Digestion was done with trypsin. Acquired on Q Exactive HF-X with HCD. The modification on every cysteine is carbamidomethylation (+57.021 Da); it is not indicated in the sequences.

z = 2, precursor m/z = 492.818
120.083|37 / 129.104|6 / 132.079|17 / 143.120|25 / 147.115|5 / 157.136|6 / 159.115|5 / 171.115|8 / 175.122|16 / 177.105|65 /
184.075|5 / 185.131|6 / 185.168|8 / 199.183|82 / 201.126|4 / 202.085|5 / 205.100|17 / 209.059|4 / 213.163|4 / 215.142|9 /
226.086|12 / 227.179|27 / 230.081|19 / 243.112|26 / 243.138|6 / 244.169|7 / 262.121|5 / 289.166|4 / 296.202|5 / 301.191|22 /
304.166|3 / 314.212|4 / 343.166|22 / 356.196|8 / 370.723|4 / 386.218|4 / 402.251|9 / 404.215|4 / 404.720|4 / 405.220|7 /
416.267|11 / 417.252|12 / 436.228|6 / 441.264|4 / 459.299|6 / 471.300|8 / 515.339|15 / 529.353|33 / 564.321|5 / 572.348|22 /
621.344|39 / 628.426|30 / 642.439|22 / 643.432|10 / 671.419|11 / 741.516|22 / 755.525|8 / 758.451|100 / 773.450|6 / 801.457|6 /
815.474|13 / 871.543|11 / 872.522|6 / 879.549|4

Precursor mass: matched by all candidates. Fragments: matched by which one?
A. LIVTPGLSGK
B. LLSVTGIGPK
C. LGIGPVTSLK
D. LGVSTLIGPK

Pick B, LLSVTGIGPK. Series b and y, matched ions: 3 for A, 9 for B, 2 for C and 4 for D.

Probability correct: 0.99
Peak labels: y1+ +K (147.115), y2+ +P (244.169), y3+ +G (301.191), y5+ +GI (471.300), y6+ +T (572.348), y7+ +V (671.419), y8+ +S (758.451), y9+ +L (871.543), b2+ +LL (227.179), b3+ +S (314.212), y1-H2O+ (129.104), y8-H2O++ (370.723), b3-H2O+ (296.202), a2+ (199.183)
Another precursor seems to contribute: NQILLLNR [z=2] - y1+ (175.122), b2+ (243.112), y2+ (289.166), b3+ (356.196), y3+ (402.251), y4+ (515.339), y5+ (628.426)